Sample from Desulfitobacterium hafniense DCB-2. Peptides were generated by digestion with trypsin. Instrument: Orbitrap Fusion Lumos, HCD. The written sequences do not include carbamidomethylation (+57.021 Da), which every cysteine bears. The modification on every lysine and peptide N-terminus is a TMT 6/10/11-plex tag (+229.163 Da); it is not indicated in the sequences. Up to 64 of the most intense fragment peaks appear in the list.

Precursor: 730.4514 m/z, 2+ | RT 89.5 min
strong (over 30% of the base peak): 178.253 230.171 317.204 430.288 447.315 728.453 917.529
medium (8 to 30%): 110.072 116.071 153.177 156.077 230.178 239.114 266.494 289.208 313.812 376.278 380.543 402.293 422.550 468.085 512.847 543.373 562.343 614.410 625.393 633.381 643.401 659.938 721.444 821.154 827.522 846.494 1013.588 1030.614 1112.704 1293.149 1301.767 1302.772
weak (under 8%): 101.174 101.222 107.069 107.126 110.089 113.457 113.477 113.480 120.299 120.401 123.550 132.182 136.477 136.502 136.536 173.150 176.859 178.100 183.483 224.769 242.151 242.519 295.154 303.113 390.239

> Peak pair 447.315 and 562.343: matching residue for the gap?
The match is aspartate (D): gap 115.028, residue mass 115.027.

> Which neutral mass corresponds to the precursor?
From (m/z − 1.00728) × 2 we get 1458.888 Da.

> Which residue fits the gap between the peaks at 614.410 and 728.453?
The gap comes to 114.043. The residue that fits is asparagine (N), residue mass 114.043.

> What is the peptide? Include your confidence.
SLLANVADAK (confidence 99%)

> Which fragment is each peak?
230.171 is cleaved tag | 289.208 is a1 | 317.204 is b1 | 376.278 is y1 | 402.293 is a2 | 430.288 is b2 | 447.315 is y2 | 543.373 is b3 | 562.343 is y3 | 614.410 is b4 | 633.381 is y4 | 721.444 is precursor-H2O²⁺ | 728.453 is b5 | 827.522 is b6 | 846.494 is y6 | 917.529 is y7 | 1013.588 is b8 | 1030.614 is y8

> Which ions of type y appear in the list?
y1, y2, y3, y4, y6, y7 and y8.

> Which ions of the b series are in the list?
b1, b2, b3, b4, b5, b6 and b8.

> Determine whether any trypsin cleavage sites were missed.
No missed cleavages.

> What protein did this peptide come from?
O-acetylhomoserine/O-acetylserine sulfhydrylase (Dhaf_1146, B8G0Z0), residues 366 to 375.